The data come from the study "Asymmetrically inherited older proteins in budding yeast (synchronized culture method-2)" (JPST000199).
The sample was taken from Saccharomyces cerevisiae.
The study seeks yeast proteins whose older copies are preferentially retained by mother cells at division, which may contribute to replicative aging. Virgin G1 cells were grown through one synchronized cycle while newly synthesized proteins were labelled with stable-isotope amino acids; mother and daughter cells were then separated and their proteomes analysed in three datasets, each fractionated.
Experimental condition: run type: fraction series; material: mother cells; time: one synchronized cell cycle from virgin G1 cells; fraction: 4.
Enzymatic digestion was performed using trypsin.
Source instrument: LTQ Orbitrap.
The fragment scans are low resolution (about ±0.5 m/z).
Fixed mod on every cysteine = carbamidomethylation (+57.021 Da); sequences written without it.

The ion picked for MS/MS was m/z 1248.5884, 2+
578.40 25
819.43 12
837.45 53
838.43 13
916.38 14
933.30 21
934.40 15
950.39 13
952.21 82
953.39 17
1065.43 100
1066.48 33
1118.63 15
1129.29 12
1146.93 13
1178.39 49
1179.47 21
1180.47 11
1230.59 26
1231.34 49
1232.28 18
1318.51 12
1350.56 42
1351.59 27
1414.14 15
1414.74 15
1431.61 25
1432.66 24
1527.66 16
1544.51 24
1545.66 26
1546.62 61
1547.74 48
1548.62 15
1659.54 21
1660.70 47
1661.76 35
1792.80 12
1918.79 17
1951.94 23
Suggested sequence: FLVNACMNPVTAILDCVNGEMK
How sure: high
Molecular formula: C106H174N28O33S4; Monoisotopic mass: 2495.1681 Da; Explained intensity: 85%; Bond coverage: 9 of 21; Protein: 2-dehydropantoate 2-reductase (PAN5, P38787); Residues: 225-246; Neutral mass: 2495.162 Da; Residues the ladder does not order: F1-A5, C6-M7, P9-V10, T11-A12, C16-V17, N18-K22
Annotation:
| m/z | ion |
|---|---|
| 578.40 | y5 |
| 819.43 | b7-NH3 or y7-H2O |
| 837.45 | y7 |
| 838.43 | y7 iso1 |
| 933.30 | b8-NH3 |
| 934.40 | b8-NH3 iso1 |
| 950.39 | b8 |
| 952.21 | y8 |
| 953.39 | y8 iso1 |
| 1065.43 | y9 |
| 1066.48 | y9 iso1 |
| 1118.63 | y20^2+ or a10 |
| 1129.29 | b10-NH3 |
| 1178.39 | y10 |
| 1179.47 | y10 iso1 |
| 1230.59 | b11-NH3 |
| 1318.51 | b12 |
| 1350.56 | y12 |
| 1351.59 | y12 iso1 |
| 1431.61 | b13 |
| 1432.66 | b13 iso1 |
| 1527.66 | b14-NH3 |
| 1544.51 | b14 |
| 1545.66 | b14 iso1 |
| 1546.62 | y14 |
| 1547.74 | y14 iso1 |
| 1659.54 | b15 |
| 1660.70 | y15 |
| 1661.76 | y15 iso1 |
| 1918.79 | b17 |
| 1951.94 | y17 |